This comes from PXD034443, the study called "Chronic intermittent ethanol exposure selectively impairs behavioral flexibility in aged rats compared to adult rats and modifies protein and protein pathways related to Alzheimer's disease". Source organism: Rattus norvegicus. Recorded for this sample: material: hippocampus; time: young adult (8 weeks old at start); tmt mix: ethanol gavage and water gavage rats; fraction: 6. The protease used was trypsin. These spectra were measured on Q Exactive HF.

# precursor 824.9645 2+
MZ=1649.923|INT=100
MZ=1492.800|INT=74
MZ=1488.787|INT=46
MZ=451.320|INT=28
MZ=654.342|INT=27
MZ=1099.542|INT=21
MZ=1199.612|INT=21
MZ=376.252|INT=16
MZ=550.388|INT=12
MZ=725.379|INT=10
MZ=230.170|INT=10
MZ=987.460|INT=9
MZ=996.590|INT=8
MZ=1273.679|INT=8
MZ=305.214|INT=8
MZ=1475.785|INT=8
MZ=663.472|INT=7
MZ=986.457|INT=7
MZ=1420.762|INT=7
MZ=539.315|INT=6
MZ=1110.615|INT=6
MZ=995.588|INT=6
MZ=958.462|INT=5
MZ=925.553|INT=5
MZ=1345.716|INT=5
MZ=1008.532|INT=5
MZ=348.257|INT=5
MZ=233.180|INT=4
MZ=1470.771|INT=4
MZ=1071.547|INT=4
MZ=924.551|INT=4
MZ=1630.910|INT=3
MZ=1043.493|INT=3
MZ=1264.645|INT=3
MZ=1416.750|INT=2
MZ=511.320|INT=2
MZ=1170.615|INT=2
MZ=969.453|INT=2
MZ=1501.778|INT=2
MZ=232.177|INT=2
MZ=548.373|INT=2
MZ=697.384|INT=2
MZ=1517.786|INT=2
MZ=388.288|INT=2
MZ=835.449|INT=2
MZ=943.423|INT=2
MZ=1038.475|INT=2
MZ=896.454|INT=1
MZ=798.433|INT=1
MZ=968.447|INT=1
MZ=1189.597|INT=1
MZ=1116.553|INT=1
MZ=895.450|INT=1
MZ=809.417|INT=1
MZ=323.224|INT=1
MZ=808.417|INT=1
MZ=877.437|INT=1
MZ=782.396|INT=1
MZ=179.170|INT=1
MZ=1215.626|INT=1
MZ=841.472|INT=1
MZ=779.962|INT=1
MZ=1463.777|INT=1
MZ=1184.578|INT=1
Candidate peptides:
1. (tmtpro)-AYDATC(cam)LVK(tmtpro) [99%]
Elemental formula: C61[13C]14H123N13[15N]4O21S; Calculated mass: 1647.9151 Da; Mass error: -0.4 ppm; Bonds covered: 7 of 8; Protein: S-formylglutathione hydrolase (Esd, B0BNE5); Species: Rattus norvegicus; Measured neutral mass: 1647.914 Da
Labelled peaks:
MZ=1649.923|INT=100 n/a
MZ=1492.800|INT=74 n/a
MZ=1488.787|INT=46 n/a
MZ=451.320|INT=28 y1
MZ=654.342|INT=27 b3
MZ=1099.542|INT=21 b7
MZ=1199.612|INT=21 n/a
MZ=376.252|INT=16 b1
MZ=550.388|INT=12 y2
MZ=725.379|INT=10 b4
MZ=230.170|INT=10 n/a
MZ=987.460|INT=9 n/a
MZ=996.590|INT=8 n/a
MZ=1273.679|INT=8 y8
MZ=305.214|INT=8 tag ion
MZ=1475.785|INT=8 n/a
MZ=663.472|INT=7 y3
MZ=986.457|INT=7 b6
MZ=1420.762|INT=7 n/a
MZ=539.315|INT=6 b2
MZ=1110.615|INT=6 y7
MZ=995.588|INT=6 y6
MZ=958.462|INT=5 a6
MZ=925.553|INT=5 n/a
MZ=1345.716|INT=5 n/a
MZ=1008.532|INT=5 n/a
MZ=348.257|INT=5 a1
MZ=233.180|INT=4 n/a
MZ=1470.771|INT=4 n/a
MZ=1071.547|INT=4 a7
MZ=924.551|INT=4 y5
MZ=1630.910|INT=3 n/a
MZ=1043.493|INT=3 n/a
MZ=1264.645|INT=3 n/a
MZ=1416.750|INT=2 n/a
MZ=511.320|INT=2 a2
MZ=1170.615|INT=2 n/a
MZ=969.453|INT=2 n/a
MZ=1501.778|INT=2 n/a
MZ=232.177|INT=2 n/a
MZ=548.373|INT=2 n/a
MZ=697.384|INT=2 a4
MZ=1517.786|INT=2 n/a
MZ=388.288|INT=2 n/a
MZ=835.449|INT=2 n/a
MZ=943.423|INT=2 n/a
MZ=1038.475|INT=2 n/a
MZ=896.454|INT=1 n/a
MZ=798.433|INT=1 n/a
MZ=968.447|INT=1 b6-H2O
MZ=1189.597|INT=1 n/a
MZ=1116.553|INT=1 n/a
MZ=895.450|INT=1 n/a
MZ=809.417|INT=1 n/a
MZ=323.224|INT=1 n/a
MZ=808.417|INT=1 b5-H2O
MZ=877.437|INT=1 n/a
MZ=782.396|INT=1 n/a
MZ=179.170|INT=1 n/a
MZ=1215.626|INT=1 n/a
MZ=841.472|INT=1 n/a
MZ=779.962|INT=1 n/a
MZ=1463.777|INT=1 n/a
MZ=1184.578|INT=1 n/a